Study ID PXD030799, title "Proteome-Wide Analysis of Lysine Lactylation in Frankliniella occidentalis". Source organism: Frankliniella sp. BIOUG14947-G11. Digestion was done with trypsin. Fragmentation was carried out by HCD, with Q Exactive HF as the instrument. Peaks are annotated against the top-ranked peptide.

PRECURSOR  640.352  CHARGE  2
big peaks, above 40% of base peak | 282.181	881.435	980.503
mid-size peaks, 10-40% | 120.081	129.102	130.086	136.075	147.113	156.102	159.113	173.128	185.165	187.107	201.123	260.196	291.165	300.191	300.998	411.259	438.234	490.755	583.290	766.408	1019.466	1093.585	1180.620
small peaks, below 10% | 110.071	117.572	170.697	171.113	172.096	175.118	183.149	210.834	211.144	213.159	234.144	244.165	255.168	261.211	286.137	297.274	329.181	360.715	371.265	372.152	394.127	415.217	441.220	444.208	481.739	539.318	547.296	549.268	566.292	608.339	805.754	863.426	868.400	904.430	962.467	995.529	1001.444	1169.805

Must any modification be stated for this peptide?
Yes, the peptide bears lactylation on K6.

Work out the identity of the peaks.
147.113 y1 +K; 234.144 y2 +S; 291.165 y3 +G; 438.234 y4 +F; 566.292 y5 +Q; 766.408 y6 +K[+72.0211]; 881.435 y7 +D; 441.220 y7²⁺; 980.503 y8 +V; 490.755 y8²⁺; 1093.585 y9 +L; 547.296 y9²⁺; 1180.620 y10 +S; 187.107 b2 +VS; 300.191 b3 +L; 129.102 y1-H2O; 130.086 y1-NH3; 549.268 y5-NH3; 863.426 y7-H2O; 282.181 b3-H2O; 159.113 a2; 173.128 internal-SL-CO; 185.165 internal-LV-CO; 201.123 internal-SL; 213.159 internal-LV; 329.181 internal-K[+72.0211]Q; 415.217 internal-VDK[+72.0211]; 444.208 internal-DK[+72.0211]Q; 120.081 imm F

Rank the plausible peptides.
1. VSLVDK[+72.0211]QFGSK, 0.90

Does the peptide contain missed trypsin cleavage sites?
No site was missed.

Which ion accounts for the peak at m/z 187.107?
For m/z 187.107, the assignment is b2: the first 2 residues (VS), charge 1+.